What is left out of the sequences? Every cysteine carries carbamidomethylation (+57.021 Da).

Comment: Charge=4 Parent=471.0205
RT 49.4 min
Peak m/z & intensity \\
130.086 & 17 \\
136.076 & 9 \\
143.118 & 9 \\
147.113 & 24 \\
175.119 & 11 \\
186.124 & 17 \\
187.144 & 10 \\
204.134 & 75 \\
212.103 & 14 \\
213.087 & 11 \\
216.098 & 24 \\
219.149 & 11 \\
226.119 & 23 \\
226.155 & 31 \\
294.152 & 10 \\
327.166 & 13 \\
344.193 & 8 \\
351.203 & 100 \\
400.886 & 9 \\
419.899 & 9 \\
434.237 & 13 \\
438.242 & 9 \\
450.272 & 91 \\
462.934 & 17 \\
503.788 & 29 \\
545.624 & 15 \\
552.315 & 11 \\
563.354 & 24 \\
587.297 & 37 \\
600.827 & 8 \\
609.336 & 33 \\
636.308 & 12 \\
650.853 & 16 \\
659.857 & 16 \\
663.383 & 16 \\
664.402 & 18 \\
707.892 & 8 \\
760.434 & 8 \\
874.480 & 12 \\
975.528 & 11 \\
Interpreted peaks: y1 = 147.113 | y2 = 204.134 | y3 = 351.203 | y4 = 450.272 | y5 = 563.354 | y6 = 664.402 | y12+++ = 438.242 | b2 = 216.098 | b3 = 344.193 | b9++ = 503.788 | b10++ = 552.315 | b11++ = 609.336 | b12++ = 659.857 | y1-NH3 = 130.086 | y2-H2O = 186.124 | y7-H2O = 760.434 | b3-NH3 = 327.166 | b11-NH3++ = 600.827 | b12-H2O++ = 650.853 | b13-NH3++ = 707.892 | internal PN = 212.103 | internal PD = 213.087 | internal KP = 226.155 | internal PKPKPD = 663.383
Proposed peptide: TNKPKPKPDPNTLVFGK
Probability correct: 0.99
Monoisotopic mass: 1880.0520 Da; Precursor mass error: +0.5 ppm; Intensity explained: 74%; Backbone bonds with an ion: 11 of 16; Source protein: Branched-chain-amino-acid aminotransferase (v1g246094, A7SLW1); Protein positions: 53-69; Measured neutral mass: 1880.053 Da

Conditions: The biological material was derived from Nematostella vectensis. The protease used was trypsin. Acquisition details: instrument Q Exactive, fragmentation HCD.